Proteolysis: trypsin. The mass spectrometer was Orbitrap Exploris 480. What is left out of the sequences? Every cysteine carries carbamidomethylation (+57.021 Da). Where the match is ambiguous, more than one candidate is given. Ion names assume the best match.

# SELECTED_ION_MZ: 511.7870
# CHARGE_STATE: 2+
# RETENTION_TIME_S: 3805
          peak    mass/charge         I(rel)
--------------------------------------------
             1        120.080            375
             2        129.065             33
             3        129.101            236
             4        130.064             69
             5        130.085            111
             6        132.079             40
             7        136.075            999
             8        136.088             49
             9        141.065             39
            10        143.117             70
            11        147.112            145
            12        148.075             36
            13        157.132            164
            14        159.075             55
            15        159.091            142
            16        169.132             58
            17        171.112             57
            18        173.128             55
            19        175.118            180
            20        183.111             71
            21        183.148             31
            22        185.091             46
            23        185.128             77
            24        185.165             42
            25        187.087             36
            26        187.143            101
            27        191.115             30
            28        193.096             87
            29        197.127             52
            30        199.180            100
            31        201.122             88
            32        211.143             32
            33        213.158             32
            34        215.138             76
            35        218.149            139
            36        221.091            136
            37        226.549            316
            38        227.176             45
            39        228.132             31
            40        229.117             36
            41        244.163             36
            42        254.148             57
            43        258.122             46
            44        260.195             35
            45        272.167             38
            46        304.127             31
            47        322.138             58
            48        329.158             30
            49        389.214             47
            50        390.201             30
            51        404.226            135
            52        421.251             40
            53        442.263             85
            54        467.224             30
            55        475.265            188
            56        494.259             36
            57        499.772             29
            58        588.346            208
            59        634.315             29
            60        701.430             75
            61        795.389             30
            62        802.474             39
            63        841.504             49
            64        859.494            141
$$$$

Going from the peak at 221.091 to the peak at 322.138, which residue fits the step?
Taking the difference yields 101.047, in agreement with threonine (T), residue mass 101.048.

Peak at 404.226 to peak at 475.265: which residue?
The observed gap, 71.039, agrees with the residue mass of alanine (A), 71.037.

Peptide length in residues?
A total of 9 residues.

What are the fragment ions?
y1+ at 147.112 | y2+ at 218.149 | y3+ at 404.226 | y4+ at 475.265 | y5+ at 588.346 | y6+ at 701.430 | y7+ at 802.474 | y8+ at 859.494 | b2+ at 221.091 | b3+ at 322.138 | y1-H2O+ at 129.101 | y1-NH3+ at 130.085 | y2-NH3+ at 201.122 | y8-H2O++ at 421.251 | b3-H2O+ at 304.127 | a2+ at 193.096 | internal GT-H2O at 141.065 | internal IA-CO at 157.132 | internal GT at 159.075 | internal IA at 185.128 | internal TL-CO at 187.143 | internal TL-H2O at 197.127 | internal LI-CO at 199.180 | internal TL at 215.138 | internal LI at 227.176 | internal AW at 258.122 | internal AWA at 329.158 | immonium Y at 136.075 | immonium W at 159.091

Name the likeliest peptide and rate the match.
#1 YGTLIAWAK, 99%

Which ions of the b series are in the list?
b2 and b3.

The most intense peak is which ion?
m/z 136.075 = immonium Y; the immonium ion of tyrosine.

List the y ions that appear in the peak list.
y1, y2, y3, y4, y5, y6, y7 and y8.